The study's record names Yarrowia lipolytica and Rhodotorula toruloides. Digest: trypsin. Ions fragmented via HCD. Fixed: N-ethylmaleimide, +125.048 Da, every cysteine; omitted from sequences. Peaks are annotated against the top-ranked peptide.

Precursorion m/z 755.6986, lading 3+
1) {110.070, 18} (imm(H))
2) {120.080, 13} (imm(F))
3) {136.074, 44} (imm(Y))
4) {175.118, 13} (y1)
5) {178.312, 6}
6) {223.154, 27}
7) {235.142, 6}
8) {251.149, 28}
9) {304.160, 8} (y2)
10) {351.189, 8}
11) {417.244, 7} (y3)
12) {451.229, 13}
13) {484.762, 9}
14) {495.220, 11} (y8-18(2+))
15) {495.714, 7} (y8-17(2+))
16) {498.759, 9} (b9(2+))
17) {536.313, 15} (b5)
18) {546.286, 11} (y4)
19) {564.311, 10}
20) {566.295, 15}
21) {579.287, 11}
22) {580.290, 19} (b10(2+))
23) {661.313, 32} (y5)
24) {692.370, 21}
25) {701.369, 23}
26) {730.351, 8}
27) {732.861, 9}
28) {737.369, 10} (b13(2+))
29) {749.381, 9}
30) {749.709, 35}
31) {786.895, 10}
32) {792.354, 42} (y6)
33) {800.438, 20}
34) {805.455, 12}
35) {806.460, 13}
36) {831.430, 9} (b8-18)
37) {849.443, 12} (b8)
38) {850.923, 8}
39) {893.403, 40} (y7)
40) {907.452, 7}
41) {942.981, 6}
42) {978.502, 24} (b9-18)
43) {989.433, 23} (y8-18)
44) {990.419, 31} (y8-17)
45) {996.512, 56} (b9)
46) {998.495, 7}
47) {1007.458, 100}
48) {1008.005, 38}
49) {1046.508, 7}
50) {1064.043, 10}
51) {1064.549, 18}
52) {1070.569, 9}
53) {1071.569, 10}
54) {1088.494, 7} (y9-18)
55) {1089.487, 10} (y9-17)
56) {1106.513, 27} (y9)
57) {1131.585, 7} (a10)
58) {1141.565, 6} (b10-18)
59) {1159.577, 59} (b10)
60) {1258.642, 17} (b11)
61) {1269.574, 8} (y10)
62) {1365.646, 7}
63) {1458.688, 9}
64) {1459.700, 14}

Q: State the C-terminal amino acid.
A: Residue: arginine (R).

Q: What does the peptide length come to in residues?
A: It has 19 residues.

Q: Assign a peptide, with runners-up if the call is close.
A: ILAHTPESFYVNTMDELER (prob. 99%)

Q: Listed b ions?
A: b5, b8, b9, b10, b11 and b13.

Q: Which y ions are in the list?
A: y1, y2, y3, y4, y5, y6, y7, y9 and y10.

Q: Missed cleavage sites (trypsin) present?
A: Count: 0.

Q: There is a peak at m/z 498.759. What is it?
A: The ion at m/z 498.759 is b9(2+), corresponding to the first 9 residues (ILAHTPESF), charge 2+.